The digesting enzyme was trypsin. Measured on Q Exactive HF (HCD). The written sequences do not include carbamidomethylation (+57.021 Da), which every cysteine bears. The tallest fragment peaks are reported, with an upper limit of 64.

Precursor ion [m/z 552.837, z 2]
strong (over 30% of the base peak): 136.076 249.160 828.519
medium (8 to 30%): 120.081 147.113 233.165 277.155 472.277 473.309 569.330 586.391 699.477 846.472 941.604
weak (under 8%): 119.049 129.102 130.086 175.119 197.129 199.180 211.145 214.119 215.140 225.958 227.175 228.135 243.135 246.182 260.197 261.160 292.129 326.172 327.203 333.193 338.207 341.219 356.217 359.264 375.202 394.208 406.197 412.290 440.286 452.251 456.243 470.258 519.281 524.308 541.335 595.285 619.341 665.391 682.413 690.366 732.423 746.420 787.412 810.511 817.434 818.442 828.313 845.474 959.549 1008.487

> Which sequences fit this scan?
YIELLNVIK
Conf.: firm

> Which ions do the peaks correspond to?
129.10	y1-H2O
130.09	y1-NH3
136.08	immonium Y
147.11	y1
199.18	LL-CO internal
214.12	NV internal
215.14	IE-CO internal
227.18	LL internal
228.14	LN internal
243.14	IE internal
249.16	a2
260.20	y2
277.16	b2
327.20	LNV internal
338.21	IEL-H2O internal
341.22	LLN internal
356.22	IEL internal
359.26	y3
406.20	b3
440.29	LLNV internal
470.26	ELLN internal
473.31	y4
519.28	b4
586.39	y5
699.48	y6
810.51	y7-H2O
828.52	y7
845.47	b7
941.60	y8
Probable co-eluting peptide: FINLFPEVK, 2+, precursor 553.82. Ions: y2 246.18, b2 261.16, b3 375.20, y4 472.28, y5 619.34, y7 846.47